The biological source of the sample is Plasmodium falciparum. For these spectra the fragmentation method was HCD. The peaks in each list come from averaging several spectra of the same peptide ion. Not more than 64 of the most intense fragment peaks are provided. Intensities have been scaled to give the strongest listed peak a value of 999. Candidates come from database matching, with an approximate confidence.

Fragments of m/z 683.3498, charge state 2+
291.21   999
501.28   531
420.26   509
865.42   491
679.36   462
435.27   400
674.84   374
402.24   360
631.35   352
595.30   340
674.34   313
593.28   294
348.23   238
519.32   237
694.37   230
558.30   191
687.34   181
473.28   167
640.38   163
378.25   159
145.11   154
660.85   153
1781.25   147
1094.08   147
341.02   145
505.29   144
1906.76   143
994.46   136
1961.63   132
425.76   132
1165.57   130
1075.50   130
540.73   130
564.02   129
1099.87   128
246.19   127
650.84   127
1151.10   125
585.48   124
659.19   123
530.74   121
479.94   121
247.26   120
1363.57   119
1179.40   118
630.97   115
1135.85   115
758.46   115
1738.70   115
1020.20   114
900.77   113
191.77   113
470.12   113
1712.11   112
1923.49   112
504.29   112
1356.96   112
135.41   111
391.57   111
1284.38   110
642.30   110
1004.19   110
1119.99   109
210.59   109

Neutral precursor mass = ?
Multiplying (m/z − 1.00728) by 2 gives a neutral mass of 1364.685 Da.

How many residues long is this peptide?
Residue count: 9.

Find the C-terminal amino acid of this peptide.
K = lysine.

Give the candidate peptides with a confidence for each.
[iTRAQ4plex]-LNEGEC[Carbamidomethyl]VEK[iTRAQ4plex]
Probability correct: 99%
Other contenders: none

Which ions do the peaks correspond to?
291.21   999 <y1>
501.28   531 <b3>
420.26   509 <y2>
865.42   491 <y6>
679.36   462 <y4>
435.27   400 <n/a>
674.84   374 <prec-NH3^2>
402.24   360 <y2-H2O>
631.35   352 <n/a>
595.30   340 <n/a>
674.34   313 <prec-H2O^2>
593.28   294 <n/a>
348.23   238 <n/a>
519.32   237 <y3>
694.37   230 <n/a>
558.30   191 <b4>
687.34   181 <b5>
473.28   167 <a3>
640.38   163 <n/a>
378.25   159 <n/a>
145.11   154 <intact tag>
660.85   153 <n/a>
1781.25   147 <n/a>
1094.08   147 <n/a>
341.02   145 <n/a>
505.29   144 <n/a>
1906.76   143 <n/a>
994.46   136 <y7>
1961.63   132 <n/a>
425.76   132 <n/a>
1165.57   130 <n/a>
1075.50   130 <n/a>
540.73   130 <n/a>
564.02   129 <n/a>
1099.87   128 <n/a>
246.19   127 <n/a>
650.84   127 <n/a>
1151.10   125 <n/a>
585.48   124 <n/a>
659.19   123 <n/a>
530.74   121 <n/a>
479.94   121 <n/a>
247.26   120 <n/a>
1363.57   119 <n/a>
1179.40   118 <n/a>
630.97   115 <n/a>
1135.85   115 <n/a>
758.46   115 <n/a>
1738.70   115 <n/a>
1020.20   114 <n/a>
900.77   113 <n/a>
191.77   113 <n/a>
470.12   113 <n/a>
1712.11   112 <n/a>
1923.49   112 <n/a>
504.29   112 <n/a>
1356.96   112 <n/a>
135.41   111 <n/a>
391.57   111 <n/a>
1284.38   110 <n/a>
642.30   110 <n/a>
1004.19   110 <n/a>
1119.99   109 <n/a>
210.59   109 <n/a>

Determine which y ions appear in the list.
y1, y2, y3, y4, y6 and y7.

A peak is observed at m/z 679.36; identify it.
The annotation at m/z 679.36 is y4, which stands for the last 4 residues (CVEK), charge 1+.